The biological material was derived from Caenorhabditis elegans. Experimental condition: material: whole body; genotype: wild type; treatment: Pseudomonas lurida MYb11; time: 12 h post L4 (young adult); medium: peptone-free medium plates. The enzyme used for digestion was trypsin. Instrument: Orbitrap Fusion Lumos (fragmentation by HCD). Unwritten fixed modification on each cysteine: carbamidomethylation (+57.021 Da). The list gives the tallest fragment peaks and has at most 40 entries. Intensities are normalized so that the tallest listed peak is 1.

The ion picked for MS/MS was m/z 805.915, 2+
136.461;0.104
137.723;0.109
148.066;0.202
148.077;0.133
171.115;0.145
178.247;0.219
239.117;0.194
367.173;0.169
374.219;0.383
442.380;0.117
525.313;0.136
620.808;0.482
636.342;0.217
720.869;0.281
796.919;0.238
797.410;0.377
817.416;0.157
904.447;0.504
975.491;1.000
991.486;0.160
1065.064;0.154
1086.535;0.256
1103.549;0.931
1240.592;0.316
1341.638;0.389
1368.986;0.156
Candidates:
#1 AVVTHQASQSIDQAR, probability 0.99
Elemental formula: C66H111N23O24 | Intensity explained: 82% | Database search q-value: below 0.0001 | Protein: Probable acyl-coenzyme A oxidase acox-1.5 (acox-1.5, P34355) | Location: 391-405 | Organism: Caenorhabditis elegans | Observed mass: 1609.815 Da | Order taken from the database: A1-V2, Q9-D12, Q13-R15
What each peak is: 171.115 is b2; 239.117 is internal TH; 367.173 is internal THQ; 374.219 is y3; 620.808 is y11(2+); 636.342 is b6; 720.869 is y13(2+); 796.919 is p-H2O(2+); 797.410 is p-NH3(2+); 817.416 is y7; 904.447 is y8; 975.491 is y9; 991.486 is b10-H2O; 1086.535 is y10-NH3; 1103.549 is y10; 1240.592 is y11; 1341.638 is y12